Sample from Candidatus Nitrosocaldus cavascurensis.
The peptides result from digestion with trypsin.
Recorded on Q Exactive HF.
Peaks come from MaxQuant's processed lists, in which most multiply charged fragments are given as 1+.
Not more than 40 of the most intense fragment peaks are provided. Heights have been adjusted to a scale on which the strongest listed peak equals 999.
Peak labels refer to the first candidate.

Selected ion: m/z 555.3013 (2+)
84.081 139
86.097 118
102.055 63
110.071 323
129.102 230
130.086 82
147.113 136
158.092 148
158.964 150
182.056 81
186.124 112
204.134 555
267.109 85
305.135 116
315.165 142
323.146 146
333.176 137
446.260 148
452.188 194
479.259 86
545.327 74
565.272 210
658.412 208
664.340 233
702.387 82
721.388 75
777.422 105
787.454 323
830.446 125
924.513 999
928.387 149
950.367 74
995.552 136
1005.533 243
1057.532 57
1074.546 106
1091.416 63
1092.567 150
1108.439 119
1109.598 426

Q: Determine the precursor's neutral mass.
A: Evaluating 2 × (m/z − 1.00728) gives 1108.588 Da.

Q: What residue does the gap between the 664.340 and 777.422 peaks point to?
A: The difference is 113.082, which corresponds to leucine or isoleucine (L/I), residue mass 113.084.

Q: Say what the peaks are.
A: 147.11 y1; 204.13 y2; 333.18 y3; 446.26 y4; 545.33 y5; 658.41 y6; 787.45 y7; 924.51 y8; 995.55 y9; 323.15 b3; 452.19 b4; 565.27 b5; 664.34 b6; 777.42 b7; 129.10 y1-H2O; 130.09 y1-NH3; 186.12 y2-H2O; 315.17 y3-H2O; 305.14 b3-H2O; 158.09 a2; 1109.60 p; 267.11 int. HE; 479.26 int. HELV; 84.08 Imm-K-NH3; 86.10 Imm-L/I; 102.06 Imm-E; 110.07 Imm-H

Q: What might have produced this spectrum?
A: NAHELVLEGK [0.99]

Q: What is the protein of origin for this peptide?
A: CARDB domain-containing protein (NCAV_1626, A0A2K5AT44), residues 523 to 532.

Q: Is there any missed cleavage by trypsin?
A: None.

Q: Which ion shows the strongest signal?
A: It is y8 at m/z 924.513: the last 8 residues (HELVLEGK), charge 1+.